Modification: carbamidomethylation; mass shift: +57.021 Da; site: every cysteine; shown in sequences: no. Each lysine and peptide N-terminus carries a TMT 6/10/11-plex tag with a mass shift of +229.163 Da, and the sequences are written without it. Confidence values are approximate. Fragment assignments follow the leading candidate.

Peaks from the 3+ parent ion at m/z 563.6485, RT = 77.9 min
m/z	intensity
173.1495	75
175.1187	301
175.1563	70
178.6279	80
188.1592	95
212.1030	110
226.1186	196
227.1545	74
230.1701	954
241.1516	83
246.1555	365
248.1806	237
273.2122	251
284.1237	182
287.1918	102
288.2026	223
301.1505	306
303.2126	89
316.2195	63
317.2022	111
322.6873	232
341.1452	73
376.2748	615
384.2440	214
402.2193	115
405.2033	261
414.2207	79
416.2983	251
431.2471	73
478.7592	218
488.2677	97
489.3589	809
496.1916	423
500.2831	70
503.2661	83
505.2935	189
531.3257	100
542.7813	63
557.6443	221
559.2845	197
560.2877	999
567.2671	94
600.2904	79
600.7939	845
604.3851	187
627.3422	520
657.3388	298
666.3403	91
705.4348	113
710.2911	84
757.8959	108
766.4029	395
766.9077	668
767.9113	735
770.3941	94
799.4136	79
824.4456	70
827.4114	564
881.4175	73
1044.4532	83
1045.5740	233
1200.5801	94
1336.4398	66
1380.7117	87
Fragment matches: [(230.1701, "tag ion"), (317.2022, "b1"), (322.6873, "b4++"), (341.1452, "int. PNE"), (376.2748, "y1"), (414.2207, "b2-NH3"), (431.2471, "b2"), (488.2677, "b3"), (489.3589, "y2"), (557.6443, "p-H2O+++"), (600.7939, "b9++"), (604.3851, "y3"), (627.3422, "b4-NH3"), (657.3388, "b10++"), (705.4348, "y4"), (1045.5740, "y7"), (1200.5801, "b9")]
What it could be:
  SNGRPNETDIK (near certain, 99%)
Elemental formula: C65[13C]8H123N19[15N]2O24; Monoisotopic mass: 1687.9259 Da; Bonds covered: 8 of 10; From protein: DNA (cytosine-5)-methyltransferase 1 (DNMT1, P26358); Protein positions: 1005-1015; Neutral mass: 1687.924 Da

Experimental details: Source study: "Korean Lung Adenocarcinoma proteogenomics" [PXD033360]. Derived from Homo sapiens. Enzymatic digestion was performed using trypsin. Instrument: Q Exactive (fragmentation by HCD).